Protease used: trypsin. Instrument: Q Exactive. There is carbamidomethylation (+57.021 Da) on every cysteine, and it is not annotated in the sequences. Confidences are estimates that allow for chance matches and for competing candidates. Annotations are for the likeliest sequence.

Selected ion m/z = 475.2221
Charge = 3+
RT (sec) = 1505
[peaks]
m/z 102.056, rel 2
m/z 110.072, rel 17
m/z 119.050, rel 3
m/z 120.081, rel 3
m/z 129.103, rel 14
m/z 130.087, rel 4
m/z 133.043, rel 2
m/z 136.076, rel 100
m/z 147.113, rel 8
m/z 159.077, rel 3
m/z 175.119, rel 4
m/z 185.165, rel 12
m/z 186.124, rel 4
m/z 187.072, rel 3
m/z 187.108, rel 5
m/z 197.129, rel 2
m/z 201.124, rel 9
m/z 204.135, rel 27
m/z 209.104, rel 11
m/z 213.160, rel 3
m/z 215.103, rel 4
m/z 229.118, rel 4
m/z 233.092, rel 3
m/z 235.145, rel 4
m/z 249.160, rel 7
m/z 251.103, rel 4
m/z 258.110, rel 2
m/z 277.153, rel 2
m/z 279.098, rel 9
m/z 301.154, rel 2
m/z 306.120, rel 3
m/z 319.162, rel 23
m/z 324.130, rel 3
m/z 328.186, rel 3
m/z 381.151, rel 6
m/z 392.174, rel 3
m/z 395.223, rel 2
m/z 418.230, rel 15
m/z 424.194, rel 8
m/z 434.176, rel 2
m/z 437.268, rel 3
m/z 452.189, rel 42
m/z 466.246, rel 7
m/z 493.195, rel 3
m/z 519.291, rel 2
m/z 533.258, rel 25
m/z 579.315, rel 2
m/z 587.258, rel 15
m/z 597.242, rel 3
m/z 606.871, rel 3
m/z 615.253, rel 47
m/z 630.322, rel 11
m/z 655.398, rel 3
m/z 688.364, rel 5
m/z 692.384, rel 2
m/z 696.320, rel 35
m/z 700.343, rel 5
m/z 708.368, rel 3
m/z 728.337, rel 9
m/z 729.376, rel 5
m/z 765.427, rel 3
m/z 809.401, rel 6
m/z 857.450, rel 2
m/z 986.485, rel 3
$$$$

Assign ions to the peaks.
110.072,imm H
129.103,y1-18
130.087,y1-17
136.076,imm Y
147.113,y1
159.077,int(AD-28)
186.124,y2-18
187.072,int(AD)
187.108,y2-17
204.135,y2
209.104,b2
215.103,int(DV)
249.160,int(YL-28)
251.103,int(YD-28)
277.153,int(YL)
279.098,int(YD)
301.154,y3-18
306.120,b3-18
319.162,y3
324.130,b3
381.151,b4
418.230,y4
424.194,a5
434.176,b5-18
452.189,b5
493.195,int(YDVD)
533.258,y5
587.258,a6
597.242,b6-18
615.253,b6
696.320,y6
700.343,a7
728.337,b7
809.401,y7

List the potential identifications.
1. HADGAYLYDVDGK, 99%

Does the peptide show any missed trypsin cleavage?
Missed sites: 0.

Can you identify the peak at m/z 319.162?
At m/z 319.162 the ion is y3, which denotes the last 3 residues (DGK), charge 1+.

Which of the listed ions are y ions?
y1, y2, y3, y4, y5, y6 and y7.

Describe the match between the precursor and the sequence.
That is an error of +2.0 ppm, since the calculated m/z is 475.2211.